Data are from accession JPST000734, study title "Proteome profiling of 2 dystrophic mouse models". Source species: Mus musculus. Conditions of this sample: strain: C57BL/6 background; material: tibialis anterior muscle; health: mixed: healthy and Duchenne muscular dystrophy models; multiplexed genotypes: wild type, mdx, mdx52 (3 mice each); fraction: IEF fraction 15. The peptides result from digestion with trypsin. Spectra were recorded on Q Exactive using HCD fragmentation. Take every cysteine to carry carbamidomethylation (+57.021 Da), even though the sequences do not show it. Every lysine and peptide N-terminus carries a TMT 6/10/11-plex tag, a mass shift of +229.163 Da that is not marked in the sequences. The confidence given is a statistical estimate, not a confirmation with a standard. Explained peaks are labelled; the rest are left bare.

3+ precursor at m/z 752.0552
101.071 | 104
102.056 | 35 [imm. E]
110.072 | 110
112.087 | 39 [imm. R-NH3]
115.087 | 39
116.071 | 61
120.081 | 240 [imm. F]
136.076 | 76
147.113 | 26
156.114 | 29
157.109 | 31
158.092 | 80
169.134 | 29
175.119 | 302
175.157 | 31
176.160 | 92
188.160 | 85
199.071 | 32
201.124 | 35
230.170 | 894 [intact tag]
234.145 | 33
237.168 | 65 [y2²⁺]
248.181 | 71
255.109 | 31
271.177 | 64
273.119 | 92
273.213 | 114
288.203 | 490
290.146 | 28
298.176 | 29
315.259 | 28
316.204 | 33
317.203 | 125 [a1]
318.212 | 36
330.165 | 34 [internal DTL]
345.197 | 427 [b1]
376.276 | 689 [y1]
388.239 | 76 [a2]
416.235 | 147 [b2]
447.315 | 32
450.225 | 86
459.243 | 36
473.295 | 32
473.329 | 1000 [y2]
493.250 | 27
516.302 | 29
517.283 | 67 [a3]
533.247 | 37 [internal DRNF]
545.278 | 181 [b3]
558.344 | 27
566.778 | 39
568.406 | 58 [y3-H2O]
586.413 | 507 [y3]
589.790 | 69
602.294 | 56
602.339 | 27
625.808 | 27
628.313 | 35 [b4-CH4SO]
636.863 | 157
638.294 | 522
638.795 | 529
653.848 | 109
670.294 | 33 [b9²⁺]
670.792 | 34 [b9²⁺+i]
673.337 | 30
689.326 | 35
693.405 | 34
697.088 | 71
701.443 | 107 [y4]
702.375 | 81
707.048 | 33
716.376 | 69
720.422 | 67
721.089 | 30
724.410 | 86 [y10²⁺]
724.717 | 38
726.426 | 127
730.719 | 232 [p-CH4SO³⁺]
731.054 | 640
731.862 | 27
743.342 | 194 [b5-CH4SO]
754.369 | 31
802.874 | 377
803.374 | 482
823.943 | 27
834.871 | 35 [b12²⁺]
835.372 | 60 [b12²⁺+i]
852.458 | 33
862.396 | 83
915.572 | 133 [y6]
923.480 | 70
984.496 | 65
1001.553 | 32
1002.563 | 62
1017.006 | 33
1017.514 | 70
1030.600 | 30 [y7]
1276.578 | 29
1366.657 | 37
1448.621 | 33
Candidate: DAEM[Oxidation]DRNFDTLDLPK (99%)
Calculated monoisotopic mass: 2253.1353 Da | Protein: Splicing regulator ARVCF (Arvcf, P98203) | Position in protein: 634-648 | Species: Mus musculus | Neutral mass: 2253.144 Da